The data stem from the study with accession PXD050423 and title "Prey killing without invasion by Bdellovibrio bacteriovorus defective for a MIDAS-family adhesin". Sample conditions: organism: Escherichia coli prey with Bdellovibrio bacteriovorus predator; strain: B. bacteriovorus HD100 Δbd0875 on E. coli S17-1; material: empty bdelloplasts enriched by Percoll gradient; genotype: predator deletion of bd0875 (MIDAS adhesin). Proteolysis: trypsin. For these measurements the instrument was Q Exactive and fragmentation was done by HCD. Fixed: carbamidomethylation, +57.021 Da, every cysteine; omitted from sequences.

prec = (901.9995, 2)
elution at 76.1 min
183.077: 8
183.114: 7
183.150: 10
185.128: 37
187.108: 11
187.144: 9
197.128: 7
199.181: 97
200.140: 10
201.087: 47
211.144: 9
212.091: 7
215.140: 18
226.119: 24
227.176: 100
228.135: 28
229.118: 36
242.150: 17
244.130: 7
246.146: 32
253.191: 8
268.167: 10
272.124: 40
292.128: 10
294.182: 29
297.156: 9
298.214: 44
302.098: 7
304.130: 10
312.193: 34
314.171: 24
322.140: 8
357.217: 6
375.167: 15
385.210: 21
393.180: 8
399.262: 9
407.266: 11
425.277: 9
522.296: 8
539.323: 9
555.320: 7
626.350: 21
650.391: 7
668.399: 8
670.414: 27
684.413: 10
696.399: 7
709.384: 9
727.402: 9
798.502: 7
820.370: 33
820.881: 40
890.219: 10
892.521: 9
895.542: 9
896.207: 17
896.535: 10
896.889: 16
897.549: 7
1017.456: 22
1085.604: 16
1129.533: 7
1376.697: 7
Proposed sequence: LLAEAGYTADKPLTINL, 85%
Mods: none
Explained intensity: 52%
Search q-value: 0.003
Neutral mass: 1801.984 Da
Residues whose order the peaks leave open: E4-G6, T8-D10, P12-I15, N16-L17
Fragment matches:
ion	m/z
a2	199.181
b2	227.176
y2-H2O	228.135
y2-NH3	229.118
y2	246.146
int. AEA	272.124
int. AGY	292.128
int. PLT-H2O	294.182
b3	298.214
int. GYT-H2O	304.130
int. PLT	312.193
int. LAE	314.171
int. GYT	322.140
int. LAEA	385.210
int. AGYT	393.180
int. PLTI	425.277
int. PLTIN	539.323
b6	555.320
y6	670.414
y7	798.502
y8-H2O	895.542
y10	1085.604